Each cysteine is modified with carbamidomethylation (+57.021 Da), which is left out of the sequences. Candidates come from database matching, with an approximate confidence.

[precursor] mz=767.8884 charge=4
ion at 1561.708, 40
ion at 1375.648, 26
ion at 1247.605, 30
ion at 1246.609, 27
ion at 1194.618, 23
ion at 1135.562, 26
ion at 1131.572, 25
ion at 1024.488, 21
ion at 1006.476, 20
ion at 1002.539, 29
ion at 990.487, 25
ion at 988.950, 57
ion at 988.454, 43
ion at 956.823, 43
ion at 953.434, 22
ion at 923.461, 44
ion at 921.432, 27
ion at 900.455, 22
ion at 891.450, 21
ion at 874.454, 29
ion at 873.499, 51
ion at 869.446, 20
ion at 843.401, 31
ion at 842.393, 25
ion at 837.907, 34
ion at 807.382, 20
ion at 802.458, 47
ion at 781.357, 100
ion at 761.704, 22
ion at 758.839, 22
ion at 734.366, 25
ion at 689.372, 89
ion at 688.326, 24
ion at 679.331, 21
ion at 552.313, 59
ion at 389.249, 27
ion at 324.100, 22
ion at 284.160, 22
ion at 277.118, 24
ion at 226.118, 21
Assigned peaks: 226.12 = int PQ, 284.16 = b(3)-H2O, 389.25 = y(3), 552.31 = y(4), 679.33 = y(11)-H2O 2+, 688.33 = y(11) 2+, 689.37 = y(5), 781.36 = y(13) 2+, 802.46 = y(6), 837.91 = y(14) 2+, 873.50 = y(7), 921.43 = y(16)-NH3 2+, 956.82 = y(25) 3+, 990.49 = y(26) 3+, 1002.54 = y(8), 1131.57 = y(9), 1135.56 = y(20) 2+, 1246.61 = y(10), 1247.61 = y(10) isotope, 1375.65 = y(11), 1561.71 = y(13)
Match: VTTFVNHPQVSALLGEEDEEALHYLTR (prob. 99%)
Chemical formula: C136H210N36O45; Precursor error: -0.2 ppm; Matched intensity: 61%; Bond coverage: 14 of 26; Protein match: Protein SET (SET, Q01105); Residues: 96-122; Measured neutral mass: 3067.524 Da; Order not fixed by the main ion series: T3-H7, P8-L13, G15-E16, L25-R27

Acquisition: Origin (species): Homo sapiens. Recorded for this sample: strain: LoVo. Fragmentation mode: HCD.